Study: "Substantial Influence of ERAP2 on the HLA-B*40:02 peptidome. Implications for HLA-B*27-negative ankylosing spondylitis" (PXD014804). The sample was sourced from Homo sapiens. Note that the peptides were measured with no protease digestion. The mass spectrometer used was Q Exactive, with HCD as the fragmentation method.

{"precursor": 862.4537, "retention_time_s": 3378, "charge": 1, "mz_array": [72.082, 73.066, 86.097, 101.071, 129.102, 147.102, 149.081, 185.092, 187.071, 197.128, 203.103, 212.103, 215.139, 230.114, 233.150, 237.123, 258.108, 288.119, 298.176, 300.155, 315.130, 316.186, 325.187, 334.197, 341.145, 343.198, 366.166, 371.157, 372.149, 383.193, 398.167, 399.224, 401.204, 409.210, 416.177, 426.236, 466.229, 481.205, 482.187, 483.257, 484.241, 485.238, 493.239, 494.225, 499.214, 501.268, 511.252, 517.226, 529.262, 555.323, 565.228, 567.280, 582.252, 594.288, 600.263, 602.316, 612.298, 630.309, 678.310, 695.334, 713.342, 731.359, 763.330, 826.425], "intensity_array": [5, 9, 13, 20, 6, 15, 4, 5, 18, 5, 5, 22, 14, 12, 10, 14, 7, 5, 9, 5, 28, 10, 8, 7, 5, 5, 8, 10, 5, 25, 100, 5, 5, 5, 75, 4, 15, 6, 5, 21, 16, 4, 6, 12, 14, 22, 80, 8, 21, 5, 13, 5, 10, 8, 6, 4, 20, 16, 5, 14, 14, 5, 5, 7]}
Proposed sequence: GEQTITTL - 99%
Mods: none
Chemical formula: C36H63N9O15
Monoisotopic mass: 861.4444 Da
Precursor error: +2.4 ppm
Matched intensity: 62%
Backbone bonds with an ion: 6 of 7
Fragment ions:
233.15	y2
334.20	y3
187.07	b2
315.13	b3
416.18	b4
529.26	b5
630.31	b6
731.36	b7
215.14	y2-H2O
316.19	y3-H2O
398.17	b4-H2O
511.25	b5-H2O
612.30	b6-H2O
713.34	b7-H2O
501.27	a5
602.32	a6
185.09	internal TT-H2O
203.10	internal TT
212.10	internal QT-H2O
230.11	internal QT
258.11	internal EQ
325.19	internal QTI-H2O
343.20	internal QTI
86.10	imm. L/I
101.07	imm. Q